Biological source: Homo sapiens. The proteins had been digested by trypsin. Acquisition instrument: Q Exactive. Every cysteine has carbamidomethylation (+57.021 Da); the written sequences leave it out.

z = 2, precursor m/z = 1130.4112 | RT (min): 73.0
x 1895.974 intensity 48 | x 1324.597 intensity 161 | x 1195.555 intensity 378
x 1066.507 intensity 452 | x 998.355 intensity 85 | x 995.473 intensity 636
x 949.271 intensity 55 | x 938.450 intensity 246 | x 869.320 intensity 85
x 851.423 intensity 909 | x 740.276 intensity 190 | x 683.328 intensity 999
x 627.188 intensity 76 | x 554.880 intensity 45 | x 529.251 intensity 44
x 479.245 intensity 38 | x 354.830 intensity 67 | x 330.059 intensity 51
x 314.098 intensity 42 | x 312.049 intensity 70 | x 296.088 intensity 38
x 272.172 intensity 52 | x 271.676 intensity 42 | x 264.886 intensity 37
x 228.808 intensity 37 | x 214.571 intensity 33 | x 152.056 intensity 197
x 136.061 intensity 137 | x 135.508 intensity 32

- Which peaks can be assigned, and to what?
  y2	272.172
b3-H3PO4	314.098
y4	529.251
y6	683.328
y8	851.423
y9	938.450
y10	995.473
y11	1066.507
y12	1195.555
y13	1324.597

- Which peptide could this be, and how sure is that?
  S(ph)EDEDS(ph)LEEAGSPAPGPCPR
Confidence: 99%

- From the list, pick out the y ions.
  y2, y4, y6, y8, y9, y10, y11, y12 and y13.

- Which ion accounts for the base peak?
  m/z 683.328 is due to y6, that is, the last 6 residues (PGPCPR), charge 1+.

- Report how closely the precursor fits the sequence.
  The expected m/z is 1130.4111, making the error +0.1 ppm.